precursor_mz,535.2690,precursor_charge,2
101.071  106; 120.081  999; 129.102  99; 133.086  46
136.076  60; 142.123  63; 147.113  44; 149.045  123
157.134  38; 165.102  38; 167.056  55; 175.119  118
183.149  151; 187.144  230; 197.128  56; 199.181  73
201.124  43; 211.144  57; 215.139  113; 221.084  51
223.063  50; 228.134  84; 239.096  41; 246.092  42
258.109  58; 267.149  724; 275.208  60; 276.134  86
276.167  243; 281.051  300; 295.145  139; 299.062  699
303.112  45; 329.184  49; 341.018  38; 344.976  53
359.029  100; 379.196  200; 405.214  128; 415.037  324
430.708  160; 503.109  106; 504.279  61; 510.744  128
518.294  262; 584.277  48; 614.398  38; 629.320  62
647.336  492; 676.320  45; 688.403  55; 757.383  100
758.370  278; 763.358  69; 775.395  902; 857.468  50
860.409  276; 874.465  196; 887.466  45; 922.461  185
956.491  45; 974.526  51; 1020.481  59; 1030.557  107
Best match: FFQELETR, probability 99%
PTMs: none
Elemental formula: C49H72N12O15
Error: -0.5 ppm
Matched intensity: 52%
From protein: Methyl-accepting chemotaxis protein (VC_A0906, Q9KL42)
Residues: 202-209
Ion assignments: 120.081 (F immonium), 775.395 (y6), 267.149 (a2), 647.336 (y5), 758.370 (y6-NH3), 518.294 (y4), 276.167 (y2), 379.196 (y6-H2O^2), 922.461 (y7), 295.145 (b2), 405.214 (y3), 175.119 (y1), 101.071 (Q immonium), 757.383 (y6-H2O), 276.134 (int FQ), 629.320 (y5-H2O), 258.109 (int QE)
Likely also present: ITLNMGVGEAINDKK/3 at m/z 534.95, with 147.113 (y1), 215.139 (b2), 275.208 (y2), 504.279 (y4), 688.403 (y6), 874.465 (y8), 1030.557 (y10)

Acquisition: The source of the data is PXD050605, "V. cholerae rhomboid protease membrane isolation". Organism(s): Vibrio cholerae O1 biovar El Tor str. N16961. The proteins underwent trypsin digestion. Instrument = Orbitrap Fusion Lumos.